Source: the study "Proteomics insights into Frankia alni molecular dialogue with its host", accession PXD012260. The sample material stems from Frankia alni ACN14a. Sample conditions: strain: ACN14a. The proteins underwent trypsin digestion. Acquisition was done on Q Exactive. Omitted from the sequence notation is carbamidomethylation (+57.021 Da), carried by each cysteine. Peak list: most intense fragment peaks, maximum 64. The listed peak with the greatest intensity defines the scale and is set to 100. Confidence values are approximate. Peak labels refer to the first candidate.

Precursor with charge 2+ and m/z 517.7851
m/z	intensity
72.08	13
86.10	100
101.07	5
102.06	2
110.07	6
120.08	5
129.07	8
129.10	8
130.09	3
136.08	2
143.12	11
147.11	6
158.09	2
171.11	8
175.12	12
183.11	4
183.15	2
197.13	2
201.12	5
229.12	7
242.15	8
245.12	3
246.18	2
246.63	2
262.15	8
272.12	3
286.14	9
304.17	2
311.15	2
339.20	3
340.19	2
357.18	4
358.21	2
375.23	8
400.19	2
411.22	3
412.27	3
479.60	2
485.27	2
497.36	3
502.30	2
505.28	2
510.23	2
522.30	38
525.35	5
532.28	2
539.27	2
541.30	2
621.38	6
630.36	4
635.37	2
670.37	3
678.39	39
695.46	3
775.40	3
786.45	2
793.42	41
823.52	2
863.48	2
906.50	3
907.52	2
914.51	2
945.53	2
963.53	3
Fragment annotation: 175.12 y1, 262.15 y2, 375.23 y3, 522.30 y4, 621.38 y5, 678.39 y6, 793.42 y7, 906.50 y8, 963.53 y9, 129.07 b2, 242.15 b3, 357.18 b4, 158.09 y1-17, 245.12 y2-17, 358.21 y3-17, 505.28 y4-17, 101.07 a2, 143.12 int(GL-28), 171.11 int(GL), 183.11 int(LS-18), 201.12 int(LS), 229.12 int(LD), 272.12 int(DGV), 286.14 int(GLD), 304.17 int(GVF), 72.08 V immonium, 86.10 L/I immonium, 120.08 F immonium
Plausible peptides:
  AGLDGVFLSR | 99%
Modifications: none
Precursor mass error: +0.0 ppm
Organism: Frankia alni
Order taken from the database: none
Likely co-fragmented peptide: RAALILGAGVQDLVR (3+), giving 412.27 b4, 502.30 y4, 525.35 b5, 630.36 y5, 695.46 b7, 786.45 y7, 823.52 b9, 914.51 y9